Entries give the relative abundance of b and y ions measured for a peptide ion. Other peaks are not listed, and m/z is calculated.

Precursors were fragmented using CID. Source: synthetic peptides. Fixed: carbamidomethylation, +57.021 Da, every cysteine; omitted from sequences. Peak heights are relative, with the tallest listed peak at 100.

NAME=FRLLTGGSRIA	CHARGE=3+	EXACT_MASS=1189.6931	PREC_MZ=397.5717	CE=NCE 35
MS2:
203.1390 / 4 [y2]
223.6397 / 6 [y4++]
252.1505 / 35 [y5++]
265.6761 / 15 [b4++]
280.6612 / 77 [y6++]
304.1768 / 8 [b2]
316.2000 / 100 [b5++]
331.1850 / 90 [y7++]
344.7107 / 38 [b6++]
359.2401 / 25 [y3]
373.2214 / 17 [b7++]
416.7374 / 4 [b8++]
417.2609 / 10 [b3]
444.2691 / 4 [y9++]
446.2722 / 40 [y4]
494.7880 / 15 [b9++]
503.2936 / 71 [y5]
522.3196 / 21 [y10++]
530.3449 / 65 [b4]
551.3300 / 19 [b10++]
560.3151 / 88 [y6]
631.3926 / 69 [b5]
661.3628 / 10 [y7]
688.4141 / 12 [b6]

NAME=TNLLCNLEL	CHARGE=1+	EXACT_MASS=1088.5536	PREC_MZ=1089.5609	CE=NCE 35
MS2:
442.2660 / 6 [b4]
602.2966 / 9 [b5]
648.3021 / 13 [y5]
716.3396 / 10 [b6]
761.3862 / 10 [y6]
829.4236 / 59 [b7]
874.4703 / 9 [y7]
958.4662 / 100 [b8]

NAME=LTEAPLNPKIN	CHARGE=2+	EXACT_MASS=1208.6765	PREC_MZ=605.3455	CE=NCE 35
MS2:
215.1390 / 10 [b2]
246.1448 / 4 [y2]
344.1816 / 8 [b3]
374.2398 / 4 [y3]
398.2398 / 15 [y7++]
415.2187 / 25 [b4]
433.7584 / 3 [y8++]
471.2926 / 42 [y4]
482.7767 / 3 [b9++]
498.2797 / 11 [y9++]
512.2715 / 4 [b5]
539.3188 / 26 [b10++]
548.8035 / 12 [y10++]
585.3355 / 18 [y5]
625.3555 / 8 [b6]
698.4196 / 6 [y6]
739.3985 / 22 [b7]
795.4723 / 100 [y7]
836.4512 / 25 [b8]
866.5094 / 18 [y8]
964.5462 / 7 [b9]
995.5520 / 12 [y9]
1077.6302 / 8 [b10]

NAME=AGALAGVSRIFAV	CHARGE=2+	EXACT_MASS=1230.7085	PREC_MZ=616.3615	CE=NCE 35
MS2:
189.1234 / 7 [y2]
200.1030 / 1 [b3]
313.1870 / 5 [b4]
336.1918 / 21 [y3]
384.2242 / 12 [b5]
392.2272 / 8 [b9++]
441.2456 / 3 [b6]
449.2758 / 25 [y4]
516.8137 / 7 [y10++]
522.3035 / 51 [b11++]
540.3140 / 14 [b7]
552.3322 / 2 [y11++]
557.8220 / 100 [b12++]
580.8430 / 6 [y12++]
605.3770 / 7 [y5]
627.3461 / 4 [b8]
692.4090 / 27 [y6]
783.4471 / 26 [b9]
791.4774 / 8 [y7]
848.4988 / 35 [y8]
896.5312 / 82 [b10]
919.5359 / 15 [y9]
1043.5996 / 51 [b11]
1114.6367 / 5 [b12]

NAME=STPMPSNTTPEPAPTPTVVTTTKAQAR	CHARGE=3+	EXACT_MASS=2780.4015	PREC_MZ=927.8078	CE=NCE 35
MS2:
636.8671 / 15 [y12++]
674.3944 / 4 [y6]
735.9174 / 19 [y14++]
819.9623 / 62 [y16++]
876.4897 / 8 [y8]
884.4836 / 8 [y17++]
933.0100 / 35 [y18++]
975.5582 / 12 [y9]
983.5338 / 50 [y19++]
1034.0576 / 27 [y20++]
1091.0791 / 12 [y21++]
1134.5951 / 8 [y22++]
1175.6743 / 4 [y11]
1183.1216 / 100 [y23++]
1248.6417 / 8 [y24++]
1272.7271 / 12 [y12]
1297.1682 / 12 [y25++]
1470.8275 / 8 [y14]

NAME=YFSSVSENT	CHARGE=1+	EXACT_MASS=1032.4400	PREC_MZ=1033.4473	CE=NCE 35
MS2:
311.1390 / 2 [b2]
363.1510 / 2 [y3]
398.1711 / 9 [b3]
450.1831 / 11 [y4]
485.2031 / 2 [b4]
549.2515 / 19 [y5]
584.2715 / 49 [b5]
636.2835 / 16 [y6]
671.3035 / 9 [b6]
723.3156 / 39 [y7]
800.3461 / 57 [b7]
870.3840 / 3 [y8]
914.3890 / 100 [b8]

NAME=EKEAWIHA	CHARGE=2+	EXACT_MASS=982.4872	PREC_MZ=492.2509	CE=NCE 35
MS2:
227.1139 / 35 [y2]
229.6159 / 2 [b4++]
258.1448 / 9 [b2]
340.1979 / 41 [y3]
363.6821 / 3 [y6++]
387.1874 / 17 [b3]
427.7296 / 35 [y7++]
447.7271 / 100 [b7++]
458.2245 / 8 [b4]
526.2772 / 48 [y4]
597.3143 / 49 [y5]
644.3038 / 8 [b5]
726.3569 / 95 [y6]
757.3879 / 10 [b6]